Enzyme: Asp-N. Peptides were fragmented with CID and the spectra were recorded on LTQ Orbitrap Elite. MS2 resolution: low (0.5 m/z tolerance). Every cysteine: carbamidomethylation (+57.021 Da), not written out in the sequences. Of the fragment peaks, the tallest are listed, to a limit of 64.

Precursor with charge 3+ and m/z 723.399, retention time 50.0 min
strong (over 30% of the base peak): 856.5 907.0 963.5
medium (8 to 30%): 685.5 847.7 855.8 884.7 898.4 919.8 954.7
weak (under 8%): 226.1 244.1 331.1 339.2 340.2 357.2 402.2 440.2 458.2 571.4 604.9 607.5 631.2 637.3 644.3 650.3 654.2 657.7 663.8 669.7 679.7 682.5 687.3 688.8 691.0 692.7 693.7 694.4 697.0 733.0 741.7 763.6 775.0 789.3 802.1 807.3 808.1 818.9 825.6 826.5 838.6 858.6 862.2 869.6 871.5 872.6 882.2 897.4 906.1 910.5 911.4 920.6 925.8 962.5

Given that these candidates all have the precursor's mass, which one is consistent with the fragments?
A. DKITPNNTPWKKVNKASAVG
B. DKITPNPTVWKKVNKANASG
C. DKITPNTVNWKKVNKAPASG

Choose C, DKITPNTVNWKKVNKAPASG.

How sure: 99%
Annotated peaks:
ion	m/z
b2	244.1
y4	331.1
b3-H2O	339.2
b3	357.2
y5	402.2
b4-H2O	440.2
b4	458.2
y7	644.3
y12^2	650.3
y19^3	685.5
y16-NH3^2	847.7
y16^2	855.8
y9	871.5
y9 13C	872.6
y17^2	907.0
b16^2	919.8
y18-NH3^2	954.7